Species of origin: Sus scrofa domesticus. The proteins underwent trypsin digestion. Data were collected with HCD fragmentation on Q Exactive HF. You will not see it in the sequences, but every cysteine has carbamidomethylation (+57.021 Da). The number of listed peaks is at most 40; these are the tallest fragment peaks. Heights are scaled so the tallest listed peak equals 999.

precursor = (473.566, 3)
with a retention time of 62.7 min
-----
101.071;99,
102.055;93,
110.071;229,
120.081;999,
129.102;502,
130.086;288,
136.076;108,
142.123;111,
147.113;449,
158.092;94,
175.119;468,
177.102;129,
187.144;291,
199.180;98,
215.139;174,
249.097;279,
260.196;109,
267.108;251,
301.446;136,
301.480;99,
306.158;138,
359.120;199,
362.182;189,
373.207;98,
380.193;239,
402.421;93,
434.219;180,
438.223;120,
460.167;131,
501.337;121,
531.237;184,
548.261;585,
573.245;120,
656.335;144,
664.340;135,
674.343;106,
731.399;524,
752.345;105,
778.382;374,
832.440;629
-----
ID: EHLVSTGFNQMR - very high, 99%
PTMs: none
Calculated monoisotopic mass: 1417.6772 Da
Explained intensity: 44%
Bonds covered: 7 of 11
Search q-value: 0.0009
Neutral mass: 1417.676 Da
Order taken from the database: E1-H2, V4-T6, G7-F8
Peak labels: 175.119 y1; 306.158 y2; 434.219 y3; 548.261 y4; 752.345 y6; 267.108 b2; 380.193 b3; 158.092 y1-NH3; 531.237 y4-NH3; 249.097 b2-H2O; 362.182 b3-H2O; 102.055 a1; 101.071 imm(Q); 110.071 imm(H); 120.081 imm(F)